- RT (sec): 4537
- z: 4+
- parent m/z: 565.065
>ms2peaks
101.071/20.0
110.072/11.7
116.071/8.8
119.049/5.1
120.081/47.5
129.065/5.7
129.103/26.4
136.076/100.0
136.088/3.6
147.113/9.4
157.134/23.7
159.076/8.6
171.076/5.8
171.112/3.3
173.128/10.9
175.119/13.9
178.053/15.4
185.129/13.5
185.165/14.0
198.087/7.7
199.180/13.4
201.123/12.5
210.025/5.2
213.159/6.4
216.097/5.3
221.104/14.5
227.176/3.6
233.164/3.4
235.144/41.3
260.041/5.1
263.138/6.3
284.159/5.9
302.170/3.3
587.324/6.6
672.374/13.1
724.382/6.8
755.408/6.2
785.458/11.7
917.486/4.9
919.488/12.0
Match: YVALTSLLKTVQTDHNAVQR
Match confidence: good
Chemical formula: C99H165N29O31 | Cleavages seen: 5 of 19 | Protein match: AP-1 complex subunit gamma-1 (AP1G1, O43747) | Location: 326-345
Identified fragments: 101.07 imm(Q), 110.07 imm(H), 136.08 imm(Y), 175.12 y1, 235.14 a2, 263.14 b2, 284.16 internal LTS-H2O, 302.17 internal LTS, 587.32 y5, 724.38 y6, 755.41 y13(2+), 919.49 b17-H2O(2+)

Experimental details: The sample material stems from Homo sapiens. Sample conditions: material: colon tissue; method: LC-MS/MS, Q Exactive HF. Digestion enzyme: trypsin. Fragmentation | HCD.